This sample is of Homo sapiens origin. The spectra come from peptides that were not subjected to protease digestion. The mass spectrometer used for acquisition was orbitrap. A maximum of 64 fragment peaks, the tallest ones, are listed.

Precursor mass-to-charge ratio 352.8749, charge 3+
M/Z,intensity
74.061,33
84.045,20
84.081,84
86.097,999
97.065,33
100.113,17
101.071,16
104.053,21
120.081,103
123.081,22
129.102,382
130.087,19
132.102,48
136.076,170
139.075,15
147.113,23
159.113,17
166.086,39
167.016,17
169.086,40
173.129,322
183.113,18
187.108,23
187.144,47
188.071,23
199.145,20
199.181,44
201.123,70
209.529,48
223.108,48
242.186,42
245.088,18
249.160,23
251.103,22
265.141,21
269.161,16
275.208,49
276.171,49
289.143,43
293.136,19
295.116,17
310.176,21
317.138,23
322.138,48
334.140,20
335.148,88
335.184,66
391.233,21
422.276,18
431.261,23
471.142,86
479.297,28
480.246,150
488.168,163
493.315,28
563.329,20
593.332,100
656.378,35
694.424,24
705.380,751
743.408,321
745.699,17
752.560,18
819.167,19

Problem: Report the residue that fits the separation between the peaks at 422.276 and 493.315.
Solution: Delta = 71.039; match: alanine (A) (residue mass 71.037).

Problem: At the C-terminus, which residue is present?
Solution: Lysine, symbol K.

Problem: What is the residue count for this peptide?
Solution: Residues: 9.

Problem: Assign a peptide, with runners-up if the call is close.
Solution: ITVSYAFKK
Estimated probability: 99%
Other possibilities: none in contention

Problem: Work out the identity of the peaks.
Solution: y1++ 74.061 | Imm-K-NH3 84.081 | Imm-L/I 86.097 | Imm-F 120.081 | y1-H2O 129.102 | y1-NH3 130.087 | Imm-Y 136.076 | y1 147.113 | a2 187.144 | y2 275.208 | SYA internal 322.138 | y3 422.276 | y4 493.315 | y5 656.378 | y6 743.408